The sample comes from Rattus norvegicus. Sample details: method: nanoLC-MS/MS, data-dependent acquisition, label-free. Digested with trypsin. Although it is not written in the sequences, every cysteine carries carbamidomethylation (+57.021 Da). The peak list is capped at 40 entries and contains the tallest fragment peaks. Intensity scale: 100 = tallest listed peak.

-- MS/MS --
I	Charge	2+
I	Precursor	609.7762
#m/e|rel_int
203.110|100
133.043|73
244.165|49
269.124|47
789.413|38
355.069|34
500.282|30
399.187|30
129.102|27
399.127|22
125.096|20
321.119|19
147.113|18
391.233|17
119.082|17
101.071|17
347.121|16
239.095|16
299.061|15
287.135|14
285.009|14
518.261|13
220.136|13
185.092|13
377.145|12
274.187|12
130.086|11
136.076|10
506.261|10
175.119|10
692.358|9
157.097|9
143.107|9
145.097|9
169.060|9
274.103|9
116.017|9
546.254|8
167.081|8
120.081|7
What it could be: {"(-17.03)-QGTCPSVDFPK": 0.99}
Calculated mass: 1217.5387 Da | Error: -0.7 ppm | Share of listed intensity explained: 39% | Cleavages seen: 7 of 10 | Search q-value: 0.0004 | From protein: WAP four-disulfide core domain protein 2 (Wfdc2, Q8CHN3) | Location: 123-133 | Protein's organism: Rattus norvegicus | Observed mass: 1217.538 Da | Residues the ladder does not order: Q1-G2, T3-C4, S6-V7
Ions assigned:
101.071 imm(Q)
120.081 imm(F)
129.102 y1-H2O
130.086 y1-NH3
133.043 imm(C(cam))
147.113 y1
169.060 b2
244.165 y2
391.233 y3
399.187 internal PSVD
506.261 y4
546.254 internal PSVDF
692.358 y6
789.413 y7